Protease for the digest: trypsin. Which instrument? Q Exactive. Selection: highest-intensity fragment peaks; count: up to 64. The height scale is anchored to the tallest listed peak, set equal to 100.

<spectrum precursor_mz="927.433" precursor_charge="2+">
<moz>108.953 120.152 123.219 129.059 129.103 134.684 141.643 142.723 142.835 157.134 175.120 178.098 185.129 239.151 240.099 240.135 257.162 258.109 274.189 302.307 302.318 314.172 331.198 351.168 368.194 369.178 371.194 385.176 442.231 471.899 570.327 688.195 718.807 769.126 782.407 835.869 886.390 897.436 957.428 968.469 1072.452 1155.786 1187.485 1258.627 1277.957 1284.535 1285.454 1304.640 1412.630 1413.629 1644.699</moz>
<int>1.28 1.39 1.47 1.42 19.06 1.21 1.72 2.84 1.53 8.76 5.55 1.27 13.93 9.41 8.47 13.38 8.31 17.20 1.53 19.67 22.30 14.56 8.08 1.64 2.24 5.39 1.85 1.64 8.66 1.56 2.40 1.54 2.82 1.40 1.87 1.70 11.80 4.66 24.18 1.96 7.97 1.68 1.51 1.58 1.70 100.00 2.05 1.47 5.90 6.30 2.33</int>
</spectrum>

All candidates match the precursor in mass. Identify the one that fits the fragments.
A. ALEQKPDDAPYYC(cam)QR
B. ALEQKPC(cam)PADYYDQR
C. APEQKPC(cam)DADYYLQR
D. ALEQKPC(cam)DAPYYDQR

Which one? A, ALEQKPDDAPYYC(cam)QR. Matched b and y fragment ions: 14 for A, 8 for B, 1 for C and 8 for D.

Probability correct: 0.99
Annotated peaks: 175.12 = y1; 886.39 = y6; 957.43 = y7; 1072.45 = y8; 1187.49 = y9; 1284.54 = y10; 1412.63 = y11; 185.13 = b2; 314.17 = b3; 442.23 = b4; 570.33 = b5; 782.41 = b7; 897.44 = b8; 968.47 = b9; 157.13 = a2; 240.10 = int EQ-H2O; 257.16 = int QK; 258.11 = int EQ; 371.19 = int LEQ; 1413.63 = y11 13C